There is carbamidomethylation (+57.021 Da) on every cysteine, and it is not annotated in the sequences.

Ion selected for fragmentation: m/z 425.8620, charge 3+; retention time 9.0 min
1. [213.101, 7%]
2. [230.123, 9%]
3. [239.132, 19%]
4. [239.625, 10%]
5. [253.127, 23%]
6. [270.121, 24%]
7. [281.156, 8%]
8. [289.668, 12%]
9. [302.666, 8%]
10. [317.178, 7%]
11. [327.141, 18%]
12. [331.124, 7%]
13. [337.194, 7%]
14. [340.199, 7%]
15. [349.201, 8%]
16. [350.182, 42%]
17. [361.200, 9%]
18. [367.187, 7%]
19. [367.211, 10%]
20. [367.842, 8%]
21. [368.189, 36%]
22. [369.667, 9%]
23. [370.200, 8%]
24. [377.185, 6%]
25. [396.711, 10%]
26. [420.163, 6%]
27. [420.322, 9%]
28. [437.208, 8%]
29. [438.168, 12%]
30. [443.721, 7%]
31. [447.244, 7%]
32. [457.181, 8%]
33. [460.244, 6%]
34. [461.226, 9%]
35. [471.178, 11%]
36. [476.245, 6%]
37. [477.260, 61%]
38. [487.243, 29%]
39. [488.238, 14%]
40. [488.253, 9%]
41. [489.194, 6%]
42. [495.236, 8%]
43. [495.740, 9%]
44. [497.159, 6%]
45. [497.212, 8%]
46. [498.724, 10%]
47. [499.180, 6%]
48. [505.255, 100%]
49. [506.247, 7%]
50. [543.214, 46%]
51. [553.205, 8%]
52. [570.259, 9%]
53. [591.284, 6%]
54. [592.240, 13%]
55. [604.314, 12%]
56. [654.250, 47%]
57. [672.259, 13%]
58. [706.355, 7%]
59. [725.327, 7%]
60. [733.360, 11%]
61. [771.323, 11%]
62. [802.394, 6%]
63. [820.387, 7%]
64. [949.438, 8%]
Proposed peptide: QGIS(-18.01)HVESEGGGH, 85% or other, 15%
Mods: dehydration on S4
Formula: C52H78N18O20
Calculated mass: 1274.5640 Da
Matched intensity: 62%
Bonds covered: 8 of 12
From protein: MFS transporter, FHS family, L-fucose permease (SAMN05444388_10234, A0A1M6XT79)
Protein positions: 476-488
Neutral mass: 1274.564 Da
Order taken from the database: Q1-S4, G12-H13
Peak annotations: 213.101 -> y2; 270.121 -> y3; 327.141 -> y4; 543.214 -> y6; 672.259 -> y7; 771.323 -> y8; 368.189 -> b4; 505.255 -> b5; 253.127 -> b5^2; 604.314 -> b6; 302.666 -> b6^2; 733.360 -> b7; 367.187 -> b7^2; 820.387 -> b8; 949.438 -> b9; 438.168 -> y5-18; 654.250 -> y7-18; 281.156 -> b3-18; 350.182 -> b4-18; 487.243 -> b5-18; 802.394 -> b8-18; 340.199 -> a4; 477.260 -> a5; 331.124 -> internal SEGG

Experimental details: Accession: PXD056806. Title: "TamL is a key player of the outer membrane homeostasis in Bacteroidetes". In terms of species, the sample is from Flavobacterium johnsoniae. Recorded for this sample: medium: CYE medium. Cleaved with trypsin. Mass spectrometer: timsTOF Pro.